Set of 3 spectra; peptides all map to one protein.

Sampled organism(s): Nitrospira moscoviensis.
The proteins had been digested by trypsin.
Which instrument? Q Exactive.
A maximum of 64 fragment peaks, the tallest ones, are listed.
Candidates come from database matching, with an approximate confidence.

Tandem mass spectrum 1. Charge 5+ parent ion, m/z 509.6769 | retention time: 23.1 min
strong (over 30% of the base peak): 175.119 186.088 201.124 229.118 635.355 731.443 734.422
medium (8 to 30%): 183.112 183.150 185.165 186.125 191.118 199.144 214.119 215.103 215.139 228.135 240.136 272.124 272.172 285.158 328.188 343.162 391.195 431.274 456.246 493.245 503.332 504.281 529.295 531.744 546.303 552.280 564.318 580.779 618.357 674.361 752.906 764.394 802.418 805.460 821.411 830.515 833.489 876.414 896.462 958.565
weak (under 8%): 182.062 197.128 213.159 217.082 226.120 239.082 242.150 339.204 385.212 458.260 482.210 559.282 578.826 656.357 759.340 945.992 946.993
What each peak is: y1 = 175.119; b3 = 228.135; int GVD = 272.124; int VDL = 328.188; b4 = 343.162; int GVDL = 385.212; b5 = 456.246; y4 = 503.332; y10-NH3++ = 578.826; y5 = 618.357; y6 = 731.443; y13++ = 752.906; y7 = 830.515; y16++ = 896.462; y17++ = 945.992; y8 = 958.565
Sequence: AGVDLVVVDTAHGHSQQVLDTVKR
Confidence: very high

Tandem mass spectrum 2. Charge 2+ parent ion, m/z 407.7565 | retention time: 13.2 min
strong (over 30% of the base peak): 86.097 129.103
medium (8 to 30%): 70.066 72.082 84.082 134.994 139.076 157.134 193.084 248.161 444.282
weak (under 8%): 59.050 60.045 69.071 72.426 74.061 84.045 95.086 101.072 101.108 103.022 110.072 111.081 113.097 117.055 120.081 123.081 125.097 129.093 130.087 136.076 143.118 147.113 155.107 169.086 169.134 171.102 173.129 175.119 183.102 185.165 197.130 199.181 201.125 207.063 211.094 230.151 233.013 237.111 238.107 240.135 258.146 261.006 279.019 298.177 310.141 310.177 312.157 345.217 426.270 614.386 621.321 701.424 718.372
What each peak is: immonium S = 60.045; immonium P = 70.066; immonium V = 72.082; immonium T = 74.061; immonium K-NH3 = 84.082; immonium L/I = 86.097; immonium K = 101.108; y1-H2O = 129.103; y1-NH3 = 130.087; y1 = 147.113; int PV-CO = 169.134; a2 = 173.129; int PV = 197.130; b2 = 201.125; a3 = 230.151; b3-H2O = 240.135; y2 = 248.161; b3 = 258.146; int PVT = 298.177; y4-H2O = 426.270; y4 = 444.282; y6 = 614.386; y7 = 701.424
Sequence: ISGIPVTK
Confidence: very high

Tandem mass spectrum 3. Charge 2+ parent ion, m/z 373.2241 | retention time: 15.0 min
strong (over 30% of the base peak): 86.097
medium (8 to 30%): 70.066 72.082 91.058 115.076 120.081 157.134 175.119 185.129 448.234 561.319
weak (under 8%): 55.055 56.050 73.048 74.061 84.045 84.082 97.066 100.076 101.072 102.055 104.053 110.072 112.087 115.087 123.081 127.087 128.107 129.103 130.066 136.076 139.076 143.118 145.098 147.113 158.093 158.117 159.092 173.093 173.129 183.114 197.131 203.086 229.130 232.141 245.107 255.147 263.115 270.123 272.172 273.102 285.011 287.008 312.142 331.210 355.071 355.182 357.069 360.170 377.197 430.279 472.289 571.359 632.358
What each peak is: immonium L/I = 86.097; immonium M = 104.053; immonium R-NH3 = 112.087; a2 = 157.134; y1-NH3 = 158.093; y1 = 175.119; b2 = 185.129; int AM = 203.086; y2-NH3 = 229.130; y3-NH3 = 360.170; y3 = 377.197; y4 = 448.234; y5 = 561.319; y6 = 632.358
Sequence: LAIAMAR
Confidence: very high

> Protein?
Inosine-5'-monophosphate dehydrogenase (guaB, A0A0K2G9X3).

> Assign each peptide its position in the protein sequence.
LAIAMAR (58-64), ISGIPVTK (119-126), AGVDLVVVDTAHGHSQQVLDTVKR (239-262).

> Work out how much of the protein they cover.
39/488 residues (8%).